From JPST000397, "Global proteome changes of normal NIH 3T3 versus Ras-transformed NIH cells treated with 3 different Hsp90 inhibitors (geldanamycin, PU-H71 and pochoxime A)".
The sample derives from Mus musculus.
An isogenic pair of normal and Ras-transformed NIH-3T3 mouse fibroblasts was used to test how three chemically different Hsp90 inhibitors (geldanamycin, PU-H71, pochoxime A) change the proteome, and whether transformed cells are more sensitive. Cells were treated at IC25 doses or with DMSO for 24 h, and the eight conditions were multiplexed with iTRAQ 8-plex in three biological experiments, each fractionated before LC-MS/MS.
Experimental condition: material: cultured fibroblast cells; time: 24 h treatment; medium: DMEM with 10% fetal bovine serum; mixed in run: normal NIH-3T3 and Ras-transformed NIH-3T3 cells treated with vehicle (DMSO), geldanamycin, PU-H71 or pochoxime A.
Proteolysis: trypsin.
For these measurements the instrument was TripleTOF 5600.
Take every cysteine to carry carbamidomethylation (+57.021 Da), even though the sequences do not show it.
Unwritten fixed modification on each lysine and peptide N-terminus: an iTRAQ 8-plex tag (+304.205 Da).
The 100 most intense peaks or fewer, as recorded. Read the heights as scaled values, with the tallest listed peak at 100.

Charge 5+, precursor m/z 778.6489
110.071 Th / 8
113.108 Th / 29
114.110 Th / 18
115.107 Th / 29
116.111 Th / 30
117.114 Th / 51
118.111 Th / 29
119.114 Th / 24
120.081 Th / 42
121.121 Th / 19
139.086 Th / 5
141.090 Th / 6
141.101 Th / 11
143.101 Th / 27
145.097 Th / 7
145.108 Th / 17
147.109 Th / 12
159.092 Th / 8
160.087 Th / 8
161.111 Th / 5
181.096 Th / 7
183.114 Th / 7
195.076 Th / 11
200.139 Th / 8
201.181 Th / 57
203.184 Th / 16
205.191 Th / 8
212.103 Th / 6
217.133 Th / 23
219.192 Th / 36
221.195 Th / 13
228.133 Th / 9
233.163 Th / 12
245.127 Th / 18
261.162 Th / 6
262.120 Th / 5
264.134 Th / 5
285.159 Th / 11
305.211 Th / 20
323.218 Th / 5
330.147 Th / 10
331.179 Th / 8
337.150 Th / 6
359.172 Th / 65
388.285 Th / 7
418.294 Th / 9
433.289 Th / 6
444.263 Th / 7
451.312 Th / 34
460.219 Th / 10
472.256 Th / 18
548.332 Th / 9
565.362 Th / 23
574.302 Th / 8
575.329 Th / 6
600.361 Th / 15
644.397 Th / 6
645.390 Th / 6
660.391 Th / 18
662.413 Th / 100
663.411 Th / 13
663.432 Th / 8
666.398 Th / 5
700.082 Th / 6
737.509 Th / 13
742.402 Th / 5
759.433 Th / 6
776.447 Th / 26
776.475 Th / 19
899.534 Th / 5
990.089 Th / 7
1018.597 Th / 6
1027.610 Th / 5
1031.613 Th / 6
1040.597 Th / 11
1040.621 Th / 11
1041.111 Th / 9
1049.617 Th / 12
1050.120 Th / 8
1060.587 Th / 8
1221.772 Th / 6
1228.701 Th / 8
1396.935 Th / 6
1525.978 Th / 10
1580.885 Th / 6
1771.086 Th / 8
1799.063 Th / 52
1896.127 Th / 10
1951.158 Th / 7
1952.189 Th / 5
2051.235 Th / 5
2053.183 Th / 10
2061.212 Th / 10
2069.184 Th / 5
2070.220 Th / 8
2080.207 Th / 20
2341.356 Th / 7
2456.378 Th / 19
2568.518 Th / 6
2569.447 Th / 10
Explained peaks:
662.41,y3
359.17,int. PFN
1799.06,b8
117.11,reporter
451.31,y1
116.11,reporter
118.11,reporter
115.11,reporter
113.11,reporter
776.45,y4
119.11,reporter
565.36,y2
2080.21,b11-H2O
305.21,intact tag
121.12,reporter
2456.38,b14
114.11,reporter
472.26,int. PFNL
600.36,b8 3+
737.51,b1
663.41,y3 iso1
1049.62,b11 2+
1040.62,b11-H2O 2+
2569.45,b15
1896.13,b9
1525.98,b5
460.22,int. TPFN
548.33,y2-NH3
1771.09,a8
1060.59,y7
1228.70,b14 2+
1050.12,b11 2+ iso1
990.09,b10-H2O 2+
700.08,b11 3+
645.39,y3-NH3
1396.94,b4
433.29,b2 2+
644.40,y3-H2O
759.43,y4-NH3
666.40,b10 3+
Candidate: KQKVEGSEPTTPFNLFIGNLNPNK (confidence 99%)
Modifications: only the fixed ones | Chemical formula: C148[13C]28H286N44[15N]4O49 | Calculated monoisotopic mass: 3888.2184 Da | Error: -2.6 ppm | Backbone bonds with an ion: 15 of 23 | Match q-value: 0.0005 | Species: Mus musculus | Residues the ladder does not order: K3-V4, G6-E8, P12-N14, F16-I17, G18-L20